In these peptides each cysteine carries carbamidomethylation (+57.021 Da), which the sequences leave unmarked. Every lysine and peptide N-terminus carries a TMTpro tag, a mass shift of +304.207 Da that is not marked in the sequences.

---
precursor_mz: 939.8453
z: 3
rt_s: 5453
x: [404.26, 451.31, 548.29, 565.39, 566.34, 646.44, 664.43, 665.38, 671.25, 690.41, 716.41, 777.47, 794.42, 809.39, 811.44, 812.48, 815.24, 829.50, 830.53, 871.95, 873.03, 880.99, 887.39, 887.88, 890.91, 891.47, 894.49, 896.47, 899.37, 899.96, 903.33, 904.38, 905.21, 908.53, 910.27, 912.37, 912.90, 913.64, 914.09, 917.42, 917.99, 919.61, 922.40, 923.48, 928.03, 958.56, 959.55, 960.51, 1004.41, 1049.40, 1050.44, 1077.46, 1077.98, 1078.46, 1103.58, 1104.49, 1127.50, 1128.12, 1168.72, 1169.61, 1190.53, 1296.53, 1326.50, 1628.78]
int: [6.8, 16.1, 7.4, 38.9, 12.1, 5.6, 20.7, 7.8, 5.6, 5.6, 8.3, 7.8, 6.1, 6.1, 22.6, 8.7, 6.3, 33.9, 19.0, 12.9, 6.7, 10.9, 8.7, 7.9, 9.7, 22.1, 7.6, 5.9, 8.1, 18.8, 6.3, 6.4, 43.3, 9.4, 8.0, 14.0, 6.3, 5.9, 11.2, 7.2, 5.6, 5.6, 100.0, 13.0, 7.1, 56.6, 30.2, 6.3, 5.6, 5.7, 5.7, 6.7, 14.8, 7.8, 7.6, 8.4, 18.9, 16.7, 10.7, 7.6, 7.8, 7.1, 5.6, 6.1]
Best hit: VQIAIEPITDGDASYEFVNK [almost certain, 99%]
Chemical formula: C115[13C]14H203N25[15N]4O40
Mass error: +1.7 ppm
Precursor neutral mass: 2816.514 Da
Residues the ladder does not order: Q2-A4, P7-I8, T9-A13, Y15-E16
Identified fragments: 404.26 -> b1; 451.31 -> y1; 548.29 -> y2-NH3; 565.39 -> y2; 566.34 -> y2 isotope; 646.44 -> y3-H2O; 664.43 -> y3; 665.38 -> y3 isotope; 716.41 -> b4; 794.42 -> y4-NH3; 811.44 -> y4; 829.50 -> b5; 830.53 -> b5 isotope; 958.56 -> b6; 959.55 -> b6 isotope; 1077.46 -> b17++; 1103.58 -> y6; 1127.50 -> b18++; 1168.72 -> b8; 1169.61 -> b8 isotope; 1190.53 -> y7

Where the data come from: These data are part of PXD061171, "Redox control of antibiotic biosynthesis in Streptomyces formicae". Organism of origin: Streptomyces formicae. The study examines how the formicamycin biosynthetic gene cluster in Streptomyces formicae is regulated by its pathway-specific regulators, including the redox-sensitive MarR-family repressor ForJ. Whole-cell proteomics compared wild type with a forJ deletion mutant grown on solid medium, using TMT16plex multiplexing with high-pH reversed-phase fractionation. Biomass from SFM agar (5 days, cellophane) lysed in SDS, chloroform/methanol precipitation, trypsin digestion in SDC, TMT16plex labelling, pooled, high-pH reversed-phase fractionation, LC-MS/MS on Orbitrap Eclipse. The sample: material: whole-cell biomass; medium: SFM agar; time: 5 days growth. The digest was prepared with trypsin. Instrument used: Orbitrap Eclipse. Fragmentation used: CID. The fragment scans are low resolution (about ±0.5 m/z).